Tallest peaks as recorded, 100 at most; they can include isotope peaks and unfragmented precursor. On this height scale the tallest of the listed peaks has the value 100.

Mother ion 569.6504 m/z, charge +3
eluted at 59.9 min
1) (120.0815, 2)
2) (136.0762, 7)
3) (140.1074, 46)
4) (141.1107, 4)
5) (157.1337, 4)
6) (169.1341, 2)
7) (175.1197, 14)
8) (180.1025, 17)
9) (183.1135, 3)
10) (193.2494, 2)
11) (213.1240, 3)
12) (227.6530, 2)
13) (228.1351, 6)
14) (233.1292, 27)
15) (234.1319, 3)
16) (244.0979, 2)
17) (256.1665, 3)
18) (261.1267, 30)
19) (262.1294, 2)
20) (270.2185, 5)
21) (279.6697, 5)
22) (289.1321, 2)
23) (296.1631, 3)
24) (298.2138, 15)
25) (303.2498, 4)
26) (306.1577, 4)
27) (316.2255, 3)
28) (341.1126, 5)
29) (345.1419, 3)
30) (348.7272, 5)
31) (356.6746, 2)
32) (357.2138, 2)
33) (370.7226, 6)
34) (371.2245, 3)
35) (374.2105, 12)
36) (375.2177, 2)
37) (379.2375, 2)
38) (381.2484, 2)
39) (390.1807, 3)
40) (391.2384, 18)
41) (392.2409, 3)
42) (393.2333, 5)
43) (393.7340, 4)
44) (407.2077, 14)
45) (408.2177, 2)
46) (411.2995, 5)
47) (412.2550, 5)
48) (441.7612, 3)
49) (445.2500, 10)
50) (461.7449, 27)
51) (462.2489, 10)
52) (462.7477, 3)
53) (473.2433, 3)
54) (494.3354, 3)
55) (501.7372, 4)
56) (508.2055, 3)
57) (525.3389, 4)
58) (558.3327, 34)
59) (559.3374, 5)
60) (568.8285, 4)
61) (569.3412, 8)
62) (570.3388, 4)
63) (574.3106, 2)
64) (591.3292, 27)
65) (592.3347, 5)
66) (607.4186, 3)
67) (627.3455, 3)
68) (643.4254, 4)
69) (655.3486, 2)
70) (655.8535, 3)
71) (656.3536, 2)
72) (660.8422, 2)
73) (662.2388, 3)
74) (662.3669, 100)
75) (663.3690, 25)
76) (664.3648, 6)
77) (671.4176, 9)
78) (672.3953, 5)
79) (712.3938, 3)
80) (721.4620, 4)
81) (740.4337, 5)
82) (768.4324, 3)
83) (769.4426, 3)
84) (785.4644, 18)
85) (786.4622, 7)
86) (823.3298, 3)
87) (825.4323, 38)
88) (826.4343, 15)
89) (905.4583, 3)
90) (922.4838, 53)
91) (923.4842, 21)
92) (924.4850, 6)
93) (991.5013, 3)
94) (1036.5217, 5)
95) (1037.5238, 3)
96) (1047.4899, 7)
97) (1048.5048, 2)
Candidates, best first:
  IM[Oxidation]LK[Propionyl]LNPYAK[Propionyl]TMR - good
PTMs: oxidation on M2, propionylation on K4 and propionylation on K10 | Chemical formula: C77H131N19O20S2 | Intensity explained: 73% | Backbone bonds with an ion: 11 of 12 | Species: Homo sapiens | Precursor neutral mass: 1705.929 Da
Fragment assignments: imm. Y (136.0762), y1 (175.1197), LN internal (228.1351), a2 (233.1292), a2 M+1 (234.1319), AK[Propionyl] internal (256.1665), b2 (261.1267), b2 M+1 (262.1294), LK[Propionyl]-CO internal (270.2185), b4²⁺ (279.6697), y2-NH3 (289.1321), LK[Propionyl] internal (298.2138), y2 (306.1577), AK[Propionyl]T internal (357.2138), b3 (374.2105), b3 M+1 (375.2177), y3-NH3 (390.1807), b6²⁺ (393.2333), b6²⁺ M+1 (393.7340), y3 (407.2077), LK[Propionyl]L internal (411.2995), K[Propionyl]LN internal (412.2550), b7²⁺ (441.7612), y10³⁺ (445.2500), y7²⁺ (461.7449), y7²⁺ M+1 (462.2489), y7²⁺ M+2 (462.7477), b4-CH4SO (494.3354), LK[Propionyl]LN internal (525.3389), b4 (558.3327), b4 M+1 (559.3374), y4 (591.3292), y4 M+1 (592.3347), b5-CH4SO (607.4186), a5 (643.4254), y5 (662.3669), y5 M+1 (663.3690), b5 (671.4176), b6-CH4SO (721.4620), b6-NH3 (768.4324), b6-NH3 M+1 (769.4426), b6 (785.4644), b6 M+1 (786.4622), y6 (825.4323), y6 M+1 (826.4343), y7-NH3 (905.4583), y7 (922.4838), y7 M+1 (923.4842), y7 M+2 (924.4850), y8 (1036.5217), y8 M+1 (1037.5238)

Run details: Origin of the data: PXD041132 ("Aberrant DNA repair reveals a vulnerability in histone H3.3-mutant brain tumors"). The sample was taken from Homo sapiens. Recorded for this sample: strain: U2OS; material: cells (histone gel bands from total extract). Proteolysis: trypsin. The peptide ions were fragmented by HCD; the mass spectrometer was Q Exactive HF.